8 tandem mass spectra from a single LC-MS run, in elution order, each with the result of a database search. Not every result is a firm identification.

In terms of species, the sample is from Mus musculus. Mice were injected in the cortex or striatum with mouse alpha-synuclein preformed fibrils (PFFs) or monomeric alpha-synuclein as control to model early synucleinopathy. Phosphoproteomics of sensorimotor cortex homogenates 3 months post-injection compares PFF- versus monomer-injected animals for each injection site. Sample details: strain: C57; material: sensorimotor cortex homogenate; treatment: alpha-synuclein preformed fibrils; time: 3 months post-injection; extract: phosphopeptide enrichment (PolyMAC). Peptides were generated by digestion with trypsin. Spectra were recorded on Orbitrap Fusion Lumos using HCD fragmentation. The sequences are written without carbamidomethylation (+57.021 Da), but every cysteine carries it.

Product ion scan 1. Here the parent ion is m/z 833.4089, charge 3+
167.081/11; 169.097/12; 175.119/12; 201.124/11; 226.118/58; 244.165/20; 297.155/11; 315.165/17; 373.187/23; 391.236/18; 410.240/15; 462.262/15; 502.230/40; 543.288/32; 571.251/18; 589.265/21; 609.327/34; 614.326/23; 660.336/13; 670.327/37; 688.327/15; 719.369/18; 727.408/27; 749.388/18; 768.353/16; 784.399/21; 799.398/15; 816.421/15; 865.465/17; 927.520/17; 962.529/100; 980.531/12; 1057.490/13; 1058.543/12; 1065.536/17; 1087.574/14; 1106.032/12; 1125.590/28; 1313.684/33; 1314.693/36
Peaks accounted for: 175.12 y1, 543.29 y5, 614.33 y6, 727.41 y7, 927.52 y9, 1313.68 y13, 1057.49 b9, 1065.54 y20-NH3 2+, 1087.57 b10-H3PO4, 1314.69 y13 isotope
Peptide call: S(+79.97)AIVRSPEHQPSAMSLLAPPSSR, probability 0.60; alternatively SAIVRS(+79.97)PEHQPSAMSLLAPPSSR, probability 0.25
Positional isomers that this scan does not fully resolve.

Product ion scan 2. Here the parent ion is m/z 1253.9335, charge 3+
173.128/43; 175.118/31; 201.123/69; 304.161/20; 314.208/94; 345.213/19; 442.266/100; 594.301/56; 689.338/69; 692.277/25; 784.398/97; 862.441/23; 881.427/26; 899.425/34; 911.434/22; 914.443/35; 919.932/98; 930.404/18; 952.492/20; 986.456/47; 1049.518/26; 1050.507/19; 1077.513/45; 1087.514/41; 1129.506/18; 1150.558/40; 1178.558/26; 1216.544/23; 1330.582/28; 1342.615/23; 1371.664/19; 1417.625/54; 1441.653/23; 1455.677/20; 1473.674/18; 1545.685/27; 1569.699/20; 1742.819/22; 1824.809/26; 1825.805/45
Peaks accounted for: 345.21 y3, 442.27 y4, 1371.66 y13, 930.40 y17 2+, 1473.67 y27 2+, 201.12 b2, 314.21 b3, 881.43 y17-H3PO4 2+, 1150.56 y22-H3PO4 2+, 173.13 a2
Peptide call: SLLLADSNGYTNLPDVVQPS(+79.97)HSPTEN(+0.98)SKGQSPPTK, probability 0.45; alternatively SLLLADSNGYTNLPDVVQPS(+79.97)HSPTENSKGQ(+0.98)SPPTK, probability 0.15

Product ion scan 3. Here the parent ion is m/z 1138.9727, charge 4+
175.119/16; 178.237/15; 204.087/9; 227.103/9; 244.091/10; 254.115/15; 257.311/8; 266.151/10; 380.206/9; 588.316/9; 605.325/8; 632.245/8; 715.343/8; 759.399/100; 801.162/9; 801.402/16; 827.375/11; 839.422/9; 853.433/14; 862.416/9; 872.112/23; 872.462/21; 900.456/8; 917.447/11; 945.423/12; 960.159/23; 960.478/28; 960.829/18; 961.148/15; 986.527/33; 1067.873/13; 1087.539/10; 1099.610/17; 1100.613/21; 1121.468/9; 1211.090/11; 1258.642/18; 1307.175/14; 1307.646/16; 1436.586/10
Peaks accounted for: no assignments
Peptide call: no peptide assigned

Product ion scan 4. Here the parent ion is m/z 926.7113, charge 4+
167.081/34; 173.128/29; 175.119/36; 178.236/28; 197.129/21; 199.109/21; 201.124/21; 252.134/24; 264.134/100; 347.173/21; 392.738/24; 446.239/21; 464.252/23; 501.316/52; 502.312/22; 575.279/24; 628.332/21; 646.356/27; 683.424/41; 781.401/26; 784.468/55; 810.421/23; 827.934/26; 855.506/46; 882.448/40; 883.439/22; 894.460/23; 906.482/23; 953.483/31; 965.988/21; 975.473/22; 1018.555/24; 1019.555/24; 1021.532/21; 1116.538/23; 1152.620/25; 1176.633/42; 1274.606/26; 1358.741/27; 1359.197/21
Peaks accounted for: 175.12 y1, 501.32 y4, 781.40 y6, 882.45 y7, 953.48 y8, 1116.54 y9, 1274.61 y11, 201.12 b2, 683.42 y6-H3PO4, 784.47 y7-H3PO4, 392.74 y7-H3PO4 2+, 855.51 y8-H3PO4, 1018.56 y9-H3PO4, 1176.63 y11-H3PO4, 464.25 b5-H3PO4, 173.13 a2, 199.11 PT internal, 1019.56 y9-H3PO4 isotope
Peptide call: VTS(+79.97)PPTVQSTISSSPIHQLSSTIGTYATLS(+79.97)PTKR at M+1, probability 0.30; alternatively VTSPPTVQSTISSS(+79.97)PIHQLSSTIGTYATLS(+79.97)PTKR at M+1, probability 0.20; alternatively VTSPPTVQS(+79.97)TISSSPIHQLSSTIGTYATLS(+79.97)PTKR at M+1, probability 0.05; alternatively VTSPPTVQSTISS(+79.97)SPIHQLSSTIGTYATLS(+79.97)PTKR at M+1, probability 0.05
Positional isomers that this scan does not fully resolve.

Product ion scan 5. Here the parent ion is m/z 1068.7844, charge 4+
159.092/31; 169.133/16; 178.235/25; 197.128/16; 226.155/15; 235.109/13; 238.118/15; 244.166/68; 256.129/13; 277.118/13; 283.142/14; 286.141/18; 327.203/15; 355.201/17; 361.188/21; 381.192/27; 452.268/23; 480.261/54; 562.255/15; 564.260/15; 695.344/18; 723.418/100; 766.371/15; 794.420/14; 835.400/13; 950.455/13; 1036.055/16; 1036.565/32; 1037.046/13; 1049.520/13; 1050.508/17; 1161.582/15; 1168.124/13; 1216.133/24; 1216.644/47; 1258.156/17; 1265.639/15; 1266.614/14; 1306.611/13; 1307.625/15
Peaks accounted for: 244.17 y2, 723.42 y6, 197.13 b2, 355.20 b4, 766.37 b8, 950.46 b10, 1049.52 b11, 226.16 y2-H2O, 835.40 b9-H2O, 169.13 a2, 327.20 a4, 238.12 PSA-H2O internal, 256.13 PSA internal, 283.14 PGQ internal, 286.14 STP internal, 381.19 PPW internal, 480.26 PPWV internal, 695.34 PPTRNE internal, 159.09 Imm-W
Peptide call: VPSAPGQESPVPDTKSTPPTRNEPTT(+79.97)PSWLAEIPPWVPK at M+1, probability 0.20; alternatively VPSAPGQESPVPDTKST(+79.97)PPTRNEPTTPSWLAEIPPWVPK at M+1, probability 0.15; alternatively VPSAPGQESPVPDTKS(+79.97)TPPTRNEPTTPSWLAEIPPWVPK at M+1, probability 0.05; alternatively VPSAPGQESPVPDTKSTPPTRNEPT(+79.97)TPSWLAEIPPWVPK at M+1, probability 0.05
Positional isomers that this scan does not fully resolve.

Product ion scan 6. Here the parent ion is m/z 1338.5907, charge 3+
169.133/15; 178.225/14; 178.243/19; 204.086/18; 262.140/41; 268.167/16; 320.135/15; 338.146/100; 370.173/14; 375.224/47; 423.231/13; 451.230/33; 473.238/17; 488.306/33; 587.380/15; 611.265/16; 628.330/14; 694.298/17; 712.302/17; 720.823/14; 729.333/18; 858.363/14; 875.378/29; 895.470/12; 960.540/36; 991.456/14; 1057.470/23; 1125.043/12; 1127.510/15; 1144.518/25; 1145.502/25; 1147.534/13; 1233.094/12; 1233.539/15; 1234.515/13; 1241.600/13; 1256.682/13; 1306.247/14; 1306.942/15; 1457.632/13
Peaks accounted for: 262.14 y2, 375.22 y3, 488.31 y4, 587.38 y5, 960.54 y8, 338.15 b3, 451.23 b4, 611.27 b5, 712.30 b6, 875.38 b7, 628.33 y11-H3PO4 2+, 320.14 b3-H2O, 694.30 b6-H2O, 1057.47 b9-H2O, 1144.52 b10-H3PO4, 1457.63 b13-H3PO4, 729.33 b13-H3PO4 2+, 268.17 PVA internal, 473.24 PFEV internal
Peptide call: AEHICTYSLS(+79.97)PSELPVASVEKDS(+79.97)PES(+79.97)PFEVIIDK, probability 0.40; alternatively AEHICTYS(+79.97)LSPSELPVASVEKDS(+79.97)PES(+79.97)PFEVIIDK, probability 0.20; alternatively AEHICTYSLS(+79.97)PSELPVAS(+79.97)VEKDSPES(+79.97)PFEVIIDK, probability 0.10; alternatively AEHICTYSLSPS(+79.97)ELPVASVEKDS(+79.97)PES(+79.97)PFEVIIDK, probability 0.05
Positional isomers that this scan does not fully resolve.

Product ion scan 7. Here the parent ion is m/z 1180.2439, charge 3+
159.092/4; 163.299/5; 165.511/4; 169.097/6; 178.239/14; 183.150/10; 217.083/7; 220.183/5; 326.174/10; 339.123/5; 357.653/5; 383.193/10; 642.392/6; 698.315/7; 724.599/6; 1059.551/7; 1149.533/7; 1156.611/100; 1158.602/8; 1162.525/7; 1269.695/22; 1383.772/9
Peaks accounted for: 642.39 y6, 1059.55 y10, 1156.61 y11, 1269.70 y12, 217.08 b2, 169.10 AP internal, 383.19 GPID internal
Peptide call: SEEDKQLANS(+79.97)LESVGPIDYILPSCGIIVSAPR at M+1, probability 0.20; alternatively SEEDKQLANSLES(+79.97)VGPIDYILPSCGIIVSAPR at M+1, probability 0.15; alternatively S(+79.97)EEDKQLANSLESVGPIDYILPSCGIIVSAPR at M+1, probability 0.10; alternatively SEEDKQLANSLESVGPIDY(+79.97)ILPSCGIIVSAPR at M+1, probability 0.10
Positional isomers that this scan does not fully resolve.

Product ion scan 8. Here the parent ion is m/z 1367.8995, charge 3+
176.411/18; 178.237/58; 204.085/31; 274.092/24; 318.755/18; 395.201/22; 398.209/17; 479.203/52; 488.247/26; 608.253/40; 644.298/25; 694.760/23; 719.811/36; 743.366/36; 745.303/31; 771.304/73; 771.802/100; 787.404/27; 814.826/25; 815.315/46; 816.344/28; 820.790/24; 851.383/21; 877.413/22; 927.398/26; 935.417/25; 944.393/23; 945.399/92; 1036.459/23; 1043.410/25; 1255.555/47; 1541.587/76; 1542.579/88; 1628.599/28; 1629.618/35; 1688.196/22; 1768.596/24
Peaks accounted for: 479.20 y4, 608.25 y5, 745.30 y6, 816.34 y7, 945.40 y8, 488.25 b4, 1043.41 b9, 1255.56 b11, 1541.59 y14-H3PO4, 771.30 y14-H3PO4 2+, 1628.60 y15-H3PO4, 814.83 y15-H3PO4 2+, 644.30 b6-H3PO4, 743.37 b7-H3PO4, 719.81 b13-H2O 2+, 935.42 b17-NH3 2+, 771.80 y14-H3PO4 2+ isotope, 1542.58 y14-H3PO4 isotope
Peptide call: TETRSS(+79.97)VSDLVNSLTSEMLMLSPGS(+79.97)EEDEAHEGCSR at M+1, probability 0.35; alternatively TETRS(+79.97)SVSDLVNSLTSEMLMLSPGS(+79.97)EEDEAHEGCSR at M+1, probability 0.35; alternatively TETRSSVS(+79.97)DLVNSLTSEMLMLSPGS(+79.97)EEDEAHEGCSR at M+1, probability 0.05; alternatively TET(+79.97)RSSVSDLVNSLTSEMLMLSPGS(+79.97)EEDEAHEGCSR at M+1, probability 0.05
Positional isomers that this scan does not fully resolve.